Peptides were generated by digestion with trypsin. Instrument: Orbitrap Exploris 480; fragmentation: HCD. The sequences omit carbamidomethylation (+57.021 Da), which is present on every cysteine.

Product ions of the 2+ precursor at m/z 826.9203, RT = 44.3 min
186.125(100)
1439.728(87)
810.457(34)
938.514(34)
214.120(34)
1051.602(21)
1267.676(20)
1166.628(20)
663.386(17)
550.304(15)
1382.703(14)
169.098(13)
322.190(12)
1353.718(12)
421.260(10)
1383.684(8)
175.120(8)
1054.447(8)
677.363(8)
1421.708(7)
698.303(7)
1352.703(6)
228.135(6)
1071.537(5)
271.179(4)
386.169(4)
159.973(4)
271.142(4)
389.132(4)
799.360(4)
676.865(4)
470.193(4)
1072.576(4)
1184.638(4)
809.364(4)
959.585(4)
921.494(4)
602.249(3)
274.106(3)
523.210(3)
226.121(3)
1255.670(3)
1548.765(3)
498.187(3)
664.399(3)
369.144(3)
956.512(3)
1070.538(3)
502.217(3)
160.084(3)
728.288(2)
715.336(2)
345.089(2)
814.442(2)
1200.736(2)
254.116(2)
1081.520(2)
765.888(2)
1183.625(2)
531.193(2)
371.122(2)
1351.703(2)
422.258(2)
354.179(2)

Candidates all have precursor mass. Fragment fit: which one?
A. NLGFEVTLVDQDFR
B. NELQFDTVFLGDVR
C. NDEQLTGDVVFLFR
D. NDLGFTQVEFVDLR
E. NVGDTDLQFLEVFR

Best fit: E
b and y ions that find a matching peak: 3 for A, 1 for B, 2 for C, 1 for D and 17 for E.

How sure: 99%
Ions assigned: y1 at 175.120, a2 at 186.125, b2 at 214.120, b3-NH3 at 254.116, b3 at 271.142, internal-GDT at 274.106, y2 at 322.190, b4-NH3 at 369.144, b4 at 386.169, internal-GDTD at 389.132, y3 at 421.260, b5-NH3 at 470.193, y4 at 550.304, b6 at 602.249, y5 at 663.386, b7-NH3 at 698.303, b7 at 715.336, y6 at 810.457, y7-NH3 at 921.494, y7 at 938.514, y8 at 1051.602, y9 at 1166.628, y10 at 1267.676, y11 at 1382.703, y12-H2O at 1421.708, y12 at 1439.728